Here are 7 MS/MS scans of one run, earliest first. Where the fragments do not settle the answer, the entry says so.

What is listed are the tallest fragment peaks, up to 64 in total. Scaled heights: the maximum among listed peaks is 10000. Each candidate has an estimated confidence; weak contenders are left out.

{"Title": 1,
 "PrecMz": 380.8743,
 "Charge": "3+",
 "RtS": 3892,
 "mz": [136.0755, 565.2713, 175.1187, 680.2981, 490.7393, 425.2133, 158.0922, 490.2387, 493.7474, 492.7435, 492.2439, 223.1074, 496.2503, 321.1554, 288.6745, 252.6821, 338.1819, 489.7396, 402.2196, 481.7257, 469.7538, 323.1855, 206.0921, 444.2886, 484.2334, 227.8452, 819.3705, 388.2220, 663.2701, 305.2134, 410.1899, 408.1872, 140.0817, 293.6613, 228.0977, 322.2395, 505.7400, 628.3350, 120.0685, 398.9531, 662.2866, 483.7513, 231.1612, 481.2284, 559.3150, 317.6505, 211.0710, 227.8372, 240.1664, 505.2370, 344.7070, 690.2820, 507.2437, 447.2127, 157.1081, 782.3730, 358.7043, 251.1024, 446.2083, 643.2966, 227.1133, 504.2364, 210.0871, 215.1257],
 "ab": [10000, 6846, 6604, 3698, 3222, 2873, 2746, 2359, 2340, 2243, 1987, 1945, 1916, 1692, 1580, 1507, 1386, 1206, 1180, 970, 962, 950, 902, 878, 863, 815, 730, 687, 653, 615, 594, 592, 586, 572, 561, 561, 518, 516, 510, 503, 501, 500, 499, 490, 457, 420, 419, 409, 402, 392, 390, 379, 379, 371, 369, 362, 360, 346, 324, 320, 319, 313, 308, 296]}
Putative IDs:
* [+304.2071]-RDS[-18.0106]ASYR [90%]
Mods: a TMTpro tag on the N-terminus and dehydration on S3
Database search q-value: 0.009
From protein: Probable ATP-dependent RNA helicase DDX17 (DDX17, Q92841)
Position in protein: 597-603
Interpreted peaks: imm. Y = 136.0755 | y1-H2O = 157.1081 | y1-NH3 = 158.0922 | y1 = 175.1187 | int. S[-18.0106]AS-H2O = 210.0871 | int. SY-CO = 223.1074 | int. S[-18.0106]AS = 228.0977 | b1++ = 231.1612 | int. SY = 251.1024 | b2++ = 288.6745 | whole tag = 305.2134 | y2-NH3 = 321.1554 | b3++ = 323.1855 | y2 = 338.1819 | b4++ = 358.7043 | b5++ = 402.2196 | y3-NH3 = 408.1872 | y3 = 425.2133 | b6++ = 483.7513 | y4 = 496.2503 | b2-NH3 = 559.3150 | y5 = 565.2713 | b3-NH3 = 628.3350 | y6-H2O = 662.2866 | y6-NH3 = 663.2701 | y6 = 680.2981

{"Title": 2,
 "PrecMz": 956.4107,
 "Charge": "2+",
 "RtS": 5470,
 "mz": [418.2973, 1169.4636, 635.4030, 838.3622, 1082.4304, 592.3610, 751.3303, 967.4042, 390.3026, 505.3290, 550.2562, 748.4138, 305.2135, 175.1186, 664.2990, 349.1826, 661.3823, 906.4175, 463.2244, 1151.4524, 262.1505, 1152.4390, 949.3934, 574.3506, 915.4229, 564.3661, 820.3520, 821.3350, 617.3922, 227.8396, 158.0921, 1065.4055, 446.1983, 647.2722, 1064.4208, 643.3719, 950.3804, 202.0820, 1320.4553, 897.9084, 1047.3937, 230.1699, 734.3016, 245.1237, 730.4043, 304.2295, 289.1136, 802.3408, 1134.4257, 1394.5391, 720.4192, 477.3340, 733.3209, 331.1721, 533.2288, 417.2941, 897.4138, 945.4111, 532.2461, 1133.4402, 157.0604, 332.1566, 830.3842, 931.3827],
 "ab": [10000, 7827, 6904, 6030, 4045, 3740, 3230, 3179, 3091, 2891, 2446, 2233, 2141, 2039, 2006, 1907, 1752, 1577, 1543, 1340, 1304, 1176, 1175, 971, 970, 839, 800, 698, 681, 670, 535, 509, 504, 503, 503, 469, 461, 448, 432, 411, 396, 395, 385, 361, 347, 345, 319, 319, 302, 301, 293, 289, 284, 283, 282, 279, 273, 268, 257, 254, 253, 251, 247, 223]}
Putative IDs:
* [+304.2071]-ISSC[+47.9847]SDESSNSNSSR [90%]
Mods: a TMTpro tag on the N-terminus and trioxidation on C4
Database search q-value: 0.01
From protein: Ankyrin repeat domain-containing protein 17 (ANKRD17, O75179)
Position in protein: 1619-1633
Interpreted peaks: y1-NH3 = 158.0921 | y1 = 175.1186 | int. SN = 202.0820 | y2-NH3 = 245.1237 | y2 = 262.1505 | int. SSN = 289.1136 | whole tag = 305.2135 | y3-H2O = 331.1721 | y3-NH3 = 332.1566 | y3 = 349.1826 | a1 = 390.3026 | b1 = 418.2973 | y4-NH3 = 446.1983 | y4 = 463.2244 | a2 = 477.3340 | b2 = 505.3290 | y5-H2O = 532.2461 | y5-NH3 = 533.2288 | y5 = 550.2562 | a3 = 564.3661 | b3-H2O = 574.3506 | b3 = 592.3610 | y6-NH3 = 647.2722 | y6 = 664.2990 | y7-H2O = 733.3209 | y7-NH3 = 734.3016 | y7 = 751.3303 | y8-H2O = 820.3520 | y8-NH3 = 821.3350 | b5 = 830.3842 | y8 = 838.3622 | b6 = 945.4111 | y9-H2O = 949.3934 | y9-NH3 = 950.3804 | y9 = 967.4042 | y10-H2O = 1064.4208 | y10-NH3 = 1065.4055 | y10 = 1082.4304 | y11-H2O = 1151.4524 | y11-NH3 = 1152.4390 | y11 = 1169.4636 | y12 = 1320.4553

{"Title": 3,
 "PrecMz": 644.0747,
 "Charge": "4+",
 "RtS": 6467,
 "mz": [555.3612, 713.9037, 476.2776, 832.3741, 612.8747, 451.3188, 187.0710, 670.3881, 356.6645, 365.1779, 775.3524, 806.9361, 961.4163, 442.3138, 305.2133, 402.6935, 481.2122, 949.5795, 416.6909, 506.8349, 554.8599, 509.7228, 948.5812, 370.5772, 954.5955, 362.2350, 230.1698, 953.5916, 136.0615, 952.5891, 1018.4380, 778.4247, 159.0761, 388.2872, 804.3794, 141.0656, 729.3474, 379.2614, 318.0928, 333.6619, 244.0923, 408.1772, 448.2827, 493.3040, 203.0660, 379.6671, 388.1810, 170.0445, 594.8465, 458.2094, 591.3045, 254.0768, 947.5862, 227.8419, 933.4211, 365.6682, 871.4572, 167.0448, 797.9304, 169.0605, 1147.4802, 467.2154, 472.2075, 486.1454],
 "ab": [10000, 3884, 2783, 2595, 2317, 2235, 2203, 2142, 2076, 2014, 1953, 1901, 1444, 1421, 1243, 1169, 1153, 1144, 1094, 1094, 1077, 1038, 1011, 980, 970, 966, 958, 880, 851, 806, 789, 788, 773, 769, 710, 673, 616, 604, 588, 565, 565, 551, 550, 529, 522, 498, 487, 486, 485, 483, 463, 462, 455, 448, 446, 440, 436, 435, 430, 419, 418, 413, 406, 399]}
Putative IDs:
* [+304.2071]-GNDS[-18.0106]DGEGESDDPEK[+304.2071]K[+304.2071] [85%]
* [+304.2071]-GNDSD[-18.0106]GEGESDDPEK[+304.2071]K[+304.2071] [5%]
Mods: a TMTpro tag on the N-terminus, dehydration on S4, a TMTpro tag on K15 and a TMTpro tag on K16
From protein: Vacuolar protein sorting-associated protein 4B (VPS4B, O75351)
Position in protein: 99-114
Interpreted peaks (best match): int. GE-CO = 159.0761 | int. GE-H2O = 169.0605 | int. GE = 187.0710 | int. SD = 203.0660 | int. GEG = 244.0923 | whole tag = 305.2133 | int. SDD = 318.0928 | b1 = 362.2350 | y4+++ = 370.5772 | y2++ = 442.3138 | a2 = 448.2827 | y1 = 451.3188 | b2 = 476.2776 | y3++ = 506.8349 | y4++ = 555.3612 | b3 = 591.3045 | y5++ = 612.8747 | y6++ = 670.3881 | y7++ = 713.9037 | b5 = 775.3524 | y8++ = 778.4247 | y9-H2O++ = 797.9304 | a6 = 804.3794 | y9++ = 806.9361 | b6 = 832.3741 | y10++ = 871.4572 | a7 = 933.4211 | b7 = 961.4163 | b8 = 1018.4380 | b9 = 1147.4802

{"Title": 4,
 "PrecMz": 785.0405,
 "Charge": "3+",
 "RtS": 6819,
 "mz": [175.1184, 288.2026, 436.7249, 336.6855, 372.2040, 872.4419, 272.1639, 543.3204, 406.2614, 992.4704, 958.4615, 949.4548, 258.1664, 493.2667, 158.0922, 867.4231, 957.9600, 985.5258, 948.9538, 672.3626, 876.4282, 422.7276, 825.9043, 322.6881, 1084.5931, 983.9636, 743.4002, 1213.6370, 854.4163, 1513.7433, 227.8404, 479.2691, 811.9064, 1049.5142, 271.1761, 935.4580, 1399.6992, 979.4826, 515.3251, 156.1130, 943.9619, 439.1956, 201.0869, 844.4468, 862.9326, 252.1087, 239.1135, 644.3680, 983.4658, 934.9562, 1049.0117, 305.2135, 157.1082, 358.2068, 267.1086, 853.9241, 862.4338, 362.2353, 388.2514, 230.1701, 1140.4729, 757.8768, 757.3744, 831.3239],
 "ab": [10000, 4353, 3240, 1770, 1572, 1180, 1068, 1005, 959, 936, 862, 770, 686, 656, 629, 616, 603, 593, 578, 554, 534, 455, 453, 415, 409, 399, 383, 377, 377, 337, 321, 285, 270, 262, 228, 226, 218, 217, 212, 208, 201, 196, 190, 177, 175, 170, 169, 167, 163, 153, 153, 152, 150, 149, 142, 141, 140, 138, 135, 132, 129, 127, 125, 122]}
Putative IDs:
* [+304.2071]-THEAEIVEGENHTYC[+47.9847]IR [90%]
Mods: a TMTpro tag on the N-terminus and trioxidation on C15
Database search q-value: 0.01
From protein: Filamin-A (FLNA, P21333)
Position in protein: 2185-2201
Interpreted peaks: y1-H2O = 157.1082 | y1-NH3 = 158.0922 | y1 = 175.1184 | int. EA = 201.0869 | int. HT = 239.1135 | int. NH = 252.1087 | int. HE = 267.1086 | y2-NH3 = 271.1761 | b2++ = 272.1639 | y2 = 288.2026 | whole tag = 305.2135 | b3++ = 336.6855 | b4++ = 372.2040 | b1 = 406.2614 | b5++ = 436.7249 | y3 = 439.1956 | b6++ = 493.2667 | a2 = 515.3251 | b2 = 543.3204 | a3 = 644.3680 | b3 = 672.3626 | b4 = 743.4002 | b11++ = 757.3744 | b11++ isotope = 757.8768 | b12++ = 825.9043 | a5 = 844.4468 | b13-H2O++ = 867.4231 | b5 = 872.4419 | b13++ = 876.4282 | b14-H2O++ = 948.9538 | b14-NH3++ = 949.4548 | b14++ = 957.9600 | b14++ isotope = 958.4615 | b6 = 985.5258 | b7 = 1084.5931 | y9 = 1140.4729 | b8 = 1213.6370 | b10 = 1399.6992 | b11 = 1513.7433

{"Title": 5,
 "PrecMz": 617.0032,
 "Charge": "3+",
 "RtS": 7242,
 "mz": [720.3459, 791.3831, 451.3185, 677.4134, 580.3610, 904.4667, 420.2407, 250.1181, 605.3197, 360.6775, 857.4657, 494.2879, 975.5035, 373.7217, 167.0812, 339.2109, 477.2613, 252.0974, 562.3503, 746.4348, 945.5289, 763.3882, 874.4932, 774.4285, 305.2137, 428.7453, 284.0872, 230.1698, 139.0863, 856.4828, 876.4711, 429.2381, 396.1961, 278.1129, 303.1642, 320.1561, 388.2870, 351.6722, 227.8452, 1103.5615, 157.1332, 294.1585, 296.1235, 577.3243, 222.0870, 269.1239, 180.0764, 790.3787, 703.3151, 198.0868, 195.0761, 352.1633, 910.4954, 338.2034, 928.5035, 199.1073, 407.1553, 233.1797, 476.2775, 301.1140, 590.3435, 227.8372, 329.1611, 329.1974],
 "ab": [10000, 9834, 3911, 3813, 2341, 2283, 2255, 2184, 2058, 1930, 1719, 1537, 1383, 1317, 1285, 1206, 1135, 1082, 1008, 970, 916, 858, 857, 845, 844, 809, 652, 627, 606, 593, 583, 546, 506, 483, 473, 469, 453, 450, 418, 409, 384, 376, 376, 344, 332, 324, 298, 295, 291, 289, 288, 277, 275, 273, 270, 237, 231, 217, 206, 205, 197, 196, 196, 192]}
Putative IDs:
* [+304.2071]-DGQDAIAQS[-18.0106]PEK[+304.2071] [90%]
Mods: a TMTpro tag on the N-terminus, dehydration on S9 and a TMTpro tag on K12
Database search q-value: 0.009
From protein: SAFB-like transcription modulator (SLTM, Q9NWH9)
Position in protein: 281-292
Interpreted peaks: int. S[-18.0106]P-CO = 139.0863 | int. S[-18.0106]P = 167.0812 | int. QS[-18.0106]-H2O = 180.0764 | int. QS[-18.0106] = 198.0868 | int. AQS[-18.0106] = 269.1239 | int. S[-18.0106]PE-H2O = 278.1129 | int. S[-18.0106]PE = 296.1235 | int. GQD = 301.1140 | whole tag = 305.2137 | y3++ = 339.2109 | y4++ = 373.7217 | b1 = 420.2407 | y5-H2O++ = 428.7453 | y5-NH3++ = 429.2381 | y1 = 451.3185 | b2 = 477.2613 | y2-H2O = 562.3503 | a3 = 577.3243 | y2 = 580.3610 | b3 = 605.3197 | y3 = 677.4134 | b4-NH3 = 703.3151 | b4 = 720.3459 | y4 = 746.4348 | a5 = 763.3882 | b5 = 791.3831 | y5-H2O = 856.4828 | y5-NH3 = 857.4657 | y5 = 874.4932 | a6 = 876.4711 | b6 = 904.4667 | y6-NH3 = 928.5035 | y6 = 945.5289 | b7 = 975.5035 | b8 = 1103.5615

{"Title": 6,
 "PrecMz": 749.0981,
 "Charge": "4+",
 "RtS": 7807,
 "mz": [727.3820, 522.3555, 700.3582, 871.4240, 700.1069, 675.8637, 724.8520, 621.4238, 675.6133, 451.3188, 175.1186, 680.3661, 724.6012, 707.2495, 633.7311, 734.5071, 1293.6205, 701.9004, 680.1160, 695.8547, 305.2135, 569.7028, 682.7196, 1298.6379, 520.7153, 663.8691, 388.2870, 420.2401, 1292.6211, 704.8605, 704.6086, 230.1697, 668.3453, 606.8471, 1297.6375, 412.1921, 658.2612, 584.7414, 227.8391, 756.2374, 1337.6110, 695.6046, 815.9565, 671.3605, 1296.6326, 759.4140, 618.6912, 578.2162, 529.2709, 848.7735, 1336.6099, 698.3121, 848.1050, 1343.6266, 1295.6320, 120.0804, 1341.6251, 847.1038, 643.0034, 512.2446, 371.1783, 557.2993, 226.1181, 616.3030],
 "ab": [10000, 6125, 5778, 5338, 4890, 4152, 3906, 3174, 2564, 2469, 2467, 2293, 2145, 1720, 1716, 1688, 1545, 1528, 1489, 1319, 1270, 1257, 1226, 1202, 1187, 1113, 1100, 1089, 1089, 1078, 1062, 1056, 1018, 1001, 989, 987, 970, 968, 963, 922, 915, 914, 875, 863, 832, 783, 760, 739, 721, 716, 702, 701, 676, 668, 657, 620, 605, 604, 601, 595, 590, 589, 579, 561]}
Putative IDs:
* [+304.2071]-S[+79.9663]RSGS[+79.9663]S[+79.9663]QELDVK[+304.2071]PSASPQER [30%]
* [+304.2071]-S[+79.9663]RS[+79.9663]GS[+79.9663]SQELDVK[+304.2071]PSASPQER [20%]
* [+304.2071]-S[+79.9663]RS[+79.9663]GSS[+79.9663]QELDVK[+304.2071]PSASPQER [20%]
* [+304.2071]-SRS[+79.9663]GS[+79.9663]S[+79.9663]QELDVK[+304.2071]PSASPQER [15%]
From protein: Serine/arginine repetitive matrix protein 2 (SRRM2, Q9UQ35)
Position in protein: 1537-1556
Interpreted peaks (best match): y1 = 175.1186 | whole tag = 305.2135 | y4-NH3 = 512.2446 | y4 = 529.2709 | y5 = 616.3030 | b3-NH3 = 698.3121 | y10++ = 701.9004 | prec-H3PO4++++ = 724.6012 | prec-H3PO4++++ isotope = 724.8520 | y11++ = 759.4140 | y12++ = 815.9565 | y8 = 871.4240 | b18-H2O++ = 1336.6099

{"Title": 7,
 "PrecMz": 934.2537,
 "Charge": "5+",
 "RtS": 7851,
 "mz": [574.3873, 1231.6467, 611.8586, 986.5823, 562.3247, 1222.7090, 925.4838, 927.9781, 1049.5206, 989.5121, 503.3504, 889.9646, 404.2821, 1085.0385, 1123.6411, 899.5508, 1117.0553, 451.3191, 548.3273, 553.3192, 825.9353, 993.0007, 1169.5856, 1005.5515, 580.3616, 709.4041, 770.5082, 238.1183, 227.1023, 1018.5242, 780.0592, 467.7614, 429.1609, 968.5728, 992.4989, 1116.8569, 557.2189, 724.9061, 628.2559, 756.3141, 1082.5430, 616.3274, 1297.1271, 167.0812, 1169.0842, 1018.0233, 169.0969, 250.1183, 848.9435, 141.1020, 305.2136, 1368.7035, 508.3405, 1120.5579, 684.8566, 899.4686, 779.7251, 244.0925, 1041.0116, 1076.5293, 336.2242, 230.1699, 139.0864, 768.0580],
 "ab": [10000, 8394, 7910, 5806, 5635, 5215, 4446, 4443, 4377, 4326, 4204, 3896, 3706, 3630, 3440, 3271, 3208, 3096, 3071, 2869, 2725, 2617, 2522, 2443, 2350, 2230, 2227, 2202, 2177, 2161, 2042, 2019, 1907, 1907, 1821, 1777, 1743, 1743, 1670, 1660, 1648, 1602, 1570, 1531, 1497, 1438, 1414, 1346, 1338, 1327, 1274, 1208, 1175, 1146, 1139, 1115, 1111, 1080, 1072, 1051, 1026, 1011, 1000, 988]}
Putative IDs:
* [+304.2071]-VVAPVESHVPES[+79.9663]N[+0.9840]QAQGESPAANEGTTVQHPEAPQEEK[+304.2071] [40%]
* [+304.2071]-VVAPVESHVPESNQAQGES[+79.9663]PAANEGTTVQHPEAPQEEK[+304.2071] at M+1 [20%]
* [+304.2071]-VVAPVESHVPES[+79.9663]NQAQ[+0.9840]GESPAANEGTTVQHPEAPQEEK[+304.2071] [10%]
* [+304.2071]-VVAPVESHVPES[+79.9663]NQ[+0.9840]AQGESPAANEGTTVQHPEAPQEEK[+304.2071] [10%]
From protein: Msx2-interacting protein (SPEN, Q96T58)
Position in protein: 2348-2385
Interpreted peaks (best match): int. AP-CO = 141.1020 | int. AP = 169.0969 | int. PE = 227.1023 | int. N[+0.9840]Q = 244.0925 | whole tag = 305.2136 | b1 = 404.2821 | y1 = 451.3191 | y5++ = 467.7614 | b2 = 503.3504 | b8-H2O++ = 553.3192 | b8++ = 562.3247 | b3 = 574.3873 | y2 = 580.3616 | b9++ = 611.8586 | y8++ = 616.3274 | y9++ = 684.8566 | y3 = 709.4041 | b11++ = 724.9061 | b5 = 770.5082 | y19+++ = 779.7251 | y19+++ isotope = 780.0592 | y12++ = 848.9435 | y13++ = 899.4686 | b6 = 899.5508 | y14++ = 927.9781 | b7-H2O = 968.5728 | b7 = 986.5823 | y15++ = 992.4989 | y15++ isotope = 993.0007 | y6 = 1005.5515 | y16-NH3++ = 1041.0116 | y16++ = 1049.5206 | y17-NH3++ = 1076.5293 | y17++ = 1085.0385 | b19-H3PO4++ = 1117.0553 | y18++ = 1120.5579 | b8 = 1123.6411 | y19++ = 1169.0842 | y19++ isotope = 1169.5856 | b9 = 1222.7090 | y8 = 1231.6467 | y22-NH3++ = 1297.1271 | y9 = 1368.7035

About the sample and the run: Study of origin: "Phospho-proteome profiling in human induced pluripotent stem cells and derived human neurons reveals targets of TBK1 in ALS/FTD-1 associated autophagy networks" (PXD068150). This sample is of Homo sapiens origin. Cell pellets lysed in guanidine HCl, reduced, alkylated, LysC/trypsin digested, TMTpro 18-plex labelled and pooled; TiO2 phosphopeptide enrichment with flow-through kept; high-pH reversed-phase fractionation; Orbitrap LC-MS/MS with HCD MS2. Sample conditions: method: TMTpro 18-plex, Orbitrap HCD MS2. Protease for the digest: trypsin. Acquired with HCD fragmentation.